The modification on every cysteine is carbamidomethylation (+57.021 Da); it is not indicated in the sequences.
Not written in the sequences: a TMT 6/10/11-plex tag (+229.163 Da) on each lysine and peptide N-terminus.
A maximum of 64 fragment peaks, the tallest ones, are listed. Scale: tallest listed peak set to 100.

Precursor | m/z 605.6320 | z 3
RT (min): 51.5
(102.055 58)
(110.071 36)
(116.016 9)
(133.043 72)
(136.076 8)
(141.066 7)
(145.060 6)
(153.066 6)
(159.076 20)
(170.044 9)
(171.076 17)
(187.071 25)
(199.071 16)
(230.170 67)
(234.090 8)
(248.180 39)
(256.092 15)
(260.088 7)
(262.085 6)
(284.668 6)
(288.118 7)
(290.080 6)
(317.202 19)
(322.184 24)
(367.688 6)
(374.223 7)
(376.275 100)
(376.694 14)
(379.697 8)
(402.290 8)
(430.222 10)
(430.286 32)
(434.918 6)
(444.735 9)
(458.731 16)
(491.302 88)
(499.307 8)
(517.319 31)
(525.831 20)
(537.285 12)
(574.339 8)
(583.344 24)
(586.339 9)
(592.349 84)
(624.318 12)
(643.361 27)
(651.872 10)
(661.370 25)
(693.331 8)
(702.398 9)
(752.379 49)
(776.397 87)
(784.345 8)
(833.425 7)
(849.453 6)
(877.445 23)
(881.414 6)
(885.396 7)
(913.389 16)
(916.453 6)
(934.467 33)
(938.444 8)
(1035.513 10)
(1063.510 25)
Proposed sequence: SLSSGDTGECTDK (confidence 99%)
Monoisotopic mass: 1813.8770 Da
Mass error: -1.5 ppm
Order not shown by the fragments: S4-G5
Fragment annotation:
376.275 → y1
491.302 → y2
592.349 → y3
752.379 → y4
376.694 → y4 2+
881.414 → y5
938.444 → y6
317.202 → b1
430.286 → b2
517.319 → b3
661.370 → b5
776.397 → b6
877.445 → b7
934.467 → b8
1063.510 → b9
574.339 → y3-H2O
367.688 → y4-H2O 2+
499.307 → b3-H2O
586.339 → b4-H2O
643.361 → b5-H2O
916.453 → b8-H2O
402.290 → a2
849.453 → a7
1035.513 → a9
141.066 → int. TG-H2O
145.060 → int. SG
159.076 → int. TG
187.071 → int. GE
234.090 → int. CT-CO
260.088 → int. SGD
262.085 → int. CT
288.118 → int. TGE
290.080 → int. EC
102.055 → E immonium
133.043 → C(cam) immonium
230.170 → whole tag

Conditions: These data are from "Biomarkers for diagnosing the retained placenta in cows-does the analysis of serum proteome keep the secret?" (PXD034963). The origin of the sample is Bos taurus. Experimental condition: material: serum; time: 12-24 h after calving; mixed groups: retained placenta and physiologic puerperium samples plus pooled internal standard. Cleaved with trypsin. Note that the instrument was Q Exactive.